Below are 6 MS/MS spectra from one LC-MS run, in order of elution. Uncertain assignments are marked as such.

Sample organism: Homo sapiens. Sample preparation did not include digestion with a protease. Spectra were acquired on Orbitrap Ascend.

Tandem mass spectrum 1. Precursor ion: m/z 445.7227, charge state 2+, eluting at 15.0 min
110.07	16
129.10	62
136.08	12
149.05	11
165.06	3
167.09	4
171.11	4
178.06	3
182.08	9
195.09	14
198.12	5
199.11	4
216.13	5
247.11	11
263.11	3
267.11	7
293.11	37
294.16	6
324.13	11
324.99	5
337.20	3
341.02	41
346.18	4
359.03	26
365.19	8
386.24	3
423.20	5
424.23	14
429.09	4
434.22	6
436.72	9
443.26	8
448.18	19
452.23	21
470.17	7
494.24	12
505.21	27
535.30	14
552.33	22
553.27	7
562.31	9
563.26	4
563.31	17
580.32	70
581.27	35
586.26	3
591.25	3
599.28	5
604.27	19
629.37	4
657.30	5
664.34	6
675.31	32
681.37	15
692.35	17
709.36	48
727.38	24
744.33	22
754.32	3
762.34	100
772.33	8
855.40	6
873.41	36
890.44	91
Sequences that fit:
  KSAVGHEY [0.99]
Modified residues: none
Calculated mass: 889.4294 Da
Bond coverage: 7 of 7
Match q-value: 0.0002
Fragment ions:
110.07	16	H immonium
129.10	62	n/a
136.08	12	Y immonium
149.05	11	n/a
165.06	3	n/a
167.09	4	internal-GH-CO
171.11	4	internal-AV
178.06	3	n/a
182.08	9	y1
195.09	14	internal-GH
198.12	5	b2-H2O
199.11	4	b2-NH3
216.13	5	b2
247.11	11	n/a
263.11	3	n/a
267.11	7	internal-HE
293.11	37	y2-H2O
294.16	6	internal-VGH
324.13	11	internal-GHE
324.99	5	n/a
337.20	3	n/a
341.02	41	n/a
346.18	4	b7-H2O(2+)
359.03	26	n/a
365.19	8	internal-AVGH
386.24	3	b4
423.20	5	internal-VGHE
424.23	14	n/a
429.09	4	n/a
434.22	6	n/a
436.72	9	p-H2O(2+)
443.26	8	b5
448.18	19	y3
452.23	21	n/a
470.17	7	n/a
494.24	12	n/a
505.21	27	y4
535.30	14	n/a
552.33	22	a6
553.27	7	n/a
562.31	9	b6-H2O
563.26	4	n/a
563.31	17	n/a
580.32	70	b6
581.27	35	n/a
586.26	3	y5-H2O
591.25	3	n/a
599.28	5	n/a
604.27	19	y5
629.37	4	n/a
657.30	5	y6-H2O
664.34	6	n/a
675.31	32	y6
681.37	15	a7
692.35	17	n/a
709.36	48	b7
727.38	24	n/a
744.33	22	y7-H2O
754.32	3	n/a
762.34	100	y7
772.33	8	n/a
855.40	6	n/a
873.41	36	n/a
890.44	91	p

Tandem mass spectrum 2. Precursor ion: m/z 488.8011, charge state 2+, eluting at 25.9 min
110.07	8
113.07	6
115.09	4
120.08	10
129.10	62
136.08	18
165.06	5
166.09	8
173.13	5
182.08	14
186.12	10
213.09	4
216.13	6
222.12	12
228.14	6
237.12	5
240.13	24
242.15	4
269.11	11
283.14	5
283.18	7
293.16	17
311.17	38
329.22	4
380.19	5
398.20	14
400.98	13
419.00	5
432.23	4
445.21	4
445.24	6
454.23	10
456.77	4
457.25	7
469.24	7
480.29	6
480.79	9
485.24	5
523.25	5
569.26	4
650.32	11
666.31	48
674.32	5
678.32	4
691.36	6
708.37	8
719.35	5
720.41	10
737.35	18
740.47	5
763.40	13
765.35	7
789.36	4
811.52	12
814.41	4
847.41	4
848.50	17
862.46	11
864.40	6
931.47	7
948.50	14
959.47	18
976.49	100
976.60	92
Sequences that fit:
  KKNKIGAAF [0.90]
Modified residues: none
Calculated mass: 975.5866 Da
Bond coverage: 4 of 8
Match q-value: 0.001
Fragment ions:
110.07	8	n/a
113.07	6	n/a
115.09	4	n/a
120.08	10	F immonium
129.10	62	n/a
136.08	18	n/a
165.06	5	n/a
166.09	8	y1
173.13	5	n/a
182.08	14	n/a
186.12	10	n/a
213.09	4	n/a
216.13	6	n/a
222.12	12	n/a
228.14	6	n/a
237.12	5	y2
240.13	24	n/a
242.15	4	n/a
269.11	11	n/a
283.14	5	n/a
283.18	7	n/a
293.16	17	n/a
311.17	38	n/a
329.22	4	n/a
380.19	5	n/a
398.20	14	n/a
400.98	13	n/a
419.00	5	n/a
432.23	4	n/a
445.21	4	n/a
445.24	6	n/a
454.23	10	n/a
456.77	4	n/a
457.25	7	n/a
469.24	7	n/a
480.29	6	p-NH3(2+)
480.79	9	n/a
485.24	5	n/a
523.25	5	n/a
569.26	4	n/a
650.32	11	n/a
666.31	48	n/a
674.32	5	n/a
678.32	4	n/a
691.36	6	n/a
708.37	8	n/a
719.35	5	n/a
720.41	10	y7
737.35	18	n/a
740.47	5	b7
763.40	13	n/a
765.35	7	n/a
789.36	4	n/a
811.52	12	b8
814.41	4	n/a
847.41	4	n/a
848.50	17	y8
862.46	11	n/a
864.40	6	n/a
931.47	7	n/a
948.50	14	n/a
959.47	18	n/a
976.49	100	n/a
976.60	92	p

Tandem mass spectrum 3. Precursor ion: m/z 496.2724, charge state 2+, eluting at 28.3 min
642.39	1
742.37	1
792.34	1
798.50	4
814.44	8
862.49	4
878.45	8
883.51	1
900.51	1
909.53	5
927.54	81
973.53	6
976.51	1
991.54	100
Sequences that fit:
  ERLRGM[Oxidation]TL [0.60]
Fragment ions:
642.39	1	y6-CH4SO
742.37	1	b6-NH3
792.34	1	n/a
798.50	4	y7-CH4SO
814.44	8	n/a
862.49	4	y7
878.45	8	n/a
883.51	1	n/a
900.51	1	n/a
909.53	5	n/a
927.54	81	n/a
973.53	6	n/a
976.51	1	n/a
991.54	100	p

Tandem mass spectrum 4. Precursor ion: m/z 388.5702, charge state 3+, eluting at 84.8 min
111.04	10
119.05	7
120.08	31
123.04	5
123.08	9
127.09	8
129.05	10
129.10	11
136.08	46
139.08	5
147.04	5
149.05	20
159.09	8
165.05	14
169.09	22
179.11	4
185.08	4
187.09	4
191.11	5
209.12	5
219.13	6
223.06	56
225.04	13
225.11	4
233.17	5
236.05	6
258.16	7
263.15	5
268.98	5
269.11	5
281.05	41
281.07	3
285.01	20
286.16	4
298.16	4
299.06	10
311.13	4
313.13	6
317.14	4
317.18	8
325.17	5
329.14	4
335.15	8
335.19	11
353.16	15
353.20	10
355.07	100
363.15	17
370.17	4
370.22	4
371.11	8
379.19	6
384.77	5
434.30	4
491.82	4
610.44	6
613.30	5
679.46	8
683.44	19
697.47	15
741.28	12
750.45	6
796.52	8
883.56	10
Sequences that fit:
  VWKLRIVSY [0.90]
Modified residues: none
Calculated mass: 1162.6863 Da
Bond coverage: 6 of 8
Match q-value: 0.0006
Fragment ions:
111.04	10	n/a
119.05	7	n/a
120.08	31	n/a
123.04	5	n/a
123.08	9	n/a
127.09	8	n/a
129.05	10	n/a
129.10	11	n/a
136.08	46	Y immonium
139.08	5	n/a
147.04	5	n/a
149.05	20	n/a
159.09	8	W immonium
165.05	14	n/a
169.09	22	n/a
179.11	4	n/a
185.08	4	n/a
187.09	4	n/a
191.11	5	n/a
209.12	5	n/a
219.13	6	n/a
223.06	56	n/a
225.04	13	n/a
225.11	4	n/a
233.17	5	n/a
236.05	6	n/a
258.16	7	a2
263.15	5	n/a
268.98	5	n/a
269.11	5	y2
281.05	41	n/a
281.07	3	n/a
285.01	20	n/a
286.16	4	b2
298.16	4	n/a
299.06	10	n/a
311.13	4	n/a
313.13	6	n/a
317.14	4	n/a
317.18	8	n/a
325.17	5	n/a
329.14	4	n/a
335.15	8	n/a
335.19	11	n/a
353.16	15	n/a
353.20	10	n/a
355.07	100	n/a
363.15	17	n/a
370.17	4	n/a
370.22	4	n/a
371.11	8	n/a
379.19	6	n/a
384.77	5	n/a
434.30	4	n/a
491.82	4	b8(2+)
610.44	6	n/a
613.30	5	n/a
679.46	8	n/a
683.44	19	b5
697.47	15	n/a
741.28	12	n/a
750.45	6	y6
796.52	8	b6
883.56	10	n/a

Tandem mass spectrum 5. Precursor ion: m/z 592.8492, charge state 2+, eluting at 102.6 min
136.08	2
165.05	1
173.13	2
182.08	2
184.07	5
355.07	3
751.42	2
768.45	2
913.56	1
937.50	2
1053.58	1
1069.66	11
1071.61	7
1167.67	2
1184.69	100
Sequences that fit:
  DRLNLRWVL [0.90]
Modified residues: none
Calculated mass: 1183.6826 Da
Bond coverage: 4 of 8
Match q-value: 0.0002
Fragment ions:
136.08	2	n/a
165.05	1	n/a
173.13	2	n/a
182.08	2	n/a
184.07	5	n/a
355.07	3	n/a
751.42	2	b6-NH3
768.45	2	b6
913.56	1	y7
937.50	2	b7-NH3
1053.58	1	b8
1069.66	11	y8
1071.61	7	n/a
1167.67	2	n/a
1184.69	100	p

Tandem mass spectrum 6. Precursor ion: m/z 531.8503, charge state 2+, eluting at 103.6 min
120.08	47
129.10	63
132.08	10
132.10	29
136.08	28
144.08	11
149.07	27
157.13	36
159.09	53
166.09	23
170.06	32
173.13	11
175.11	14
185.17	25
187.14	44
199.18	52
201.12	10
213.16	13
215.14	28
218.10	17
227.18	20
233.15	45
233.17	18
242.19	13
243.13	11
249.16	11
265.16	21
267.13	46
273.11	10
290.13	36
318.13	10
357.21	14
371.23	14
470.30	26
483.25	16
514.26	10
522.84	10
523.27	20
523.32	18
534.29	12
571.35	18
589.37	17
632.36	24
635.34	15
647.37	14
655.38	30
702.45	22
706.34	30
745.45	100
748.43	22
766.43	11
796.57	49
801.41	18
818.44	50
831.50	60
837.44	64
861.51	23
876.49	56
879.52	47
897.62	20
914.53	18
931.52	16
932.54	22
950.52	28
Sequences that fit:
  KKLLSLLTF [0.90]
Modified residues: none
Calculated mass: 1061.6849 Da
Bond coverage: 3 of 8
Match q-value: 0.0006
Fragment ions:
120.08	47	F immonium
129.10	63	n/a
132.08	10	n/a
132.10	29	n/a
136.08	28	n/a
144.08	11	n/a
149.07	27	n/a
157.13	36	n/a
159.09	53	n/a
166.09	23	y1
170.06	32	n/a
173.13	11	n/a
175.11	14	n/a
185.17	25	n/a
187.14	44	n/a
199.18	52	n/a
201.12	10	n/a
213.16	13	n/a
215.14	28	n/a
218.10	17	n/a
227.18	20	n/a
233.15	45	n/a
233.17	18	n/a
242.19	13	b4(2+)
243.13	11	n/a
249.16	11	n/a
265.16	21	n/a
267.13	46	y2
273.11	10	n/a
290.13	36	n/a
318.13	10	n/a
357.21	14	n/a
371.23	14	n/a
470.30	26	n/a
483.25	16	n/a
514.26	10	n/a
522.84	10	p-H2O(2+)
523.27	20	n/a
523.32	18	n/a
534.29	12	n/a
571.35	18	n/a
589.37	17	n/a
632.36	24	n/a
635.34	15	n/a
647.37	14	n/a
655.38	30	n/a
702.45	22	n/a
706.34	30	n/a
745.45	100	n/a
748.43	22	n/a
766.43	11	n/a
796.57	49	b7
801.41	18	n/a
818.44	50	n/a
831.50	60	n/a
837.44	64	n/a
861.51	23	n/a
876.49	56	n/a
879.52	47	n/a
897.62	20	b8
914.53	18	n/a
931.52	16	n/a
932.54	22	n/a
950.52	28	n/a
Likely also present: AILKYIETL (2+, m/z 532.32): y1 = 132.10, y2 = 233.15, b5 = 589.37, b6 = 702.45, y6 = 766.43, b7 = 831.50, y7 = 879.52